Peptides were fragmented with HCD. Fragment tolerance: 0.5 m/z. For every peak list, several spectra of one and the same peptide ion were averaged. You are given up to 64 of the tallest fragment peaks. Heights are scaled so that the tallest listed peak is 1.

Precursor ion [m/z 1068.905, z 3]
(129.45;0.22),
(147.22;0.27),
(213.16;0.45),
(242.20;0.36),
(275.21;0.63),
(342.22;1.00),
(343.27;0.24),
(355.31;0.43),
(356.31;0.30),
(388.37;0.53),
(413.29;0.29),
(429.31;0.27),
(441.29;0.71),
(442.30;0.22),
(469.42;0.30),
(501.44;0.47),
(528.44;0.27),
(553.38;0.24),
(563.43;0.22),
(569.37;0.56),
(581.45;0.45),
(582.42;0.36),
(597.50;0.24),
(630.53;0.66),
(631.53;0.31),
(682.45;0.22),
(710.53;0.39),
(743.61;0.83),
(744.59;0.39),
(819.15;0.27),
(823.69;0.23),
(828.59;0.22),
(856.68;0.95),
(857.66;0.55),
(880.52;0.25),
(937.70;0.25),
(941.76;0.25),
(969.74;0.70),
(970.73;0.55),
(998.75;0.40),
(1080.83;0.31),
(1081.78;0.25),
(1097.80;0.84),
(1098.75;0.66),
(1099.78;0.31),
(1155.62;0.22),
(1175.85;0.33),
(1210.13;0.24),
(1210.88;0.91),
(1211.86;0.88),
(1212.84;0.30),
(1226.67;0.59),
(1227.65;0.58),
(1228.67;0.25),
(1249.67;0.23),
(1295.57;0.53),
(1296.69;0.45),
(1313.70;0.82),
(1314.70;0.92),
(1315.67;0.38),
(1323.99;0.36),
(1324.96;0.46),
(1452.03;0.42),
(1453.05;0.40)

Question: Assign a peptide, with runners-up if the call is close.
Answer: VATATHPMAGM[Oxidation]AASPDEVQLLQLLIEILGAK 90% or VATATHPM[Oxidation]AGMAASPDEVQLLQLLIEILGAK 10%

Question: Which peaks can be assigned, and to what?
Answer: 147.22 is y1 | 275.21 is y3 | 388.37 is y4 | 469.42 is b10^2 | 501.44 is y5 | 553.38 is a6 | 563.43 is b6-H2O | 581.45 is b6 | 630.53 is y6 | 631.53 is y6+i | 743.61 is y7 | 744.59 is y7+i | 819.15 is b17-H2O^2 | 856.68 is y8 | 857.66 is y8+i | 880.52 is b9 | 937.70 is b10 or y17-H2O^2 | 941.76 is b19^2 | 969.74 is y9 | 970.73 is y9+i | 1097.80 is y10 | 1098.75 is y10+i | 1155.62 is b12 | 1210.88 is y11 | 1211.86 is y11+i | 1226.67 is b13 | 1313.70 is b14 | 1323.99 is y12 | 1452.03 is y13 | 1453.05 is y13+i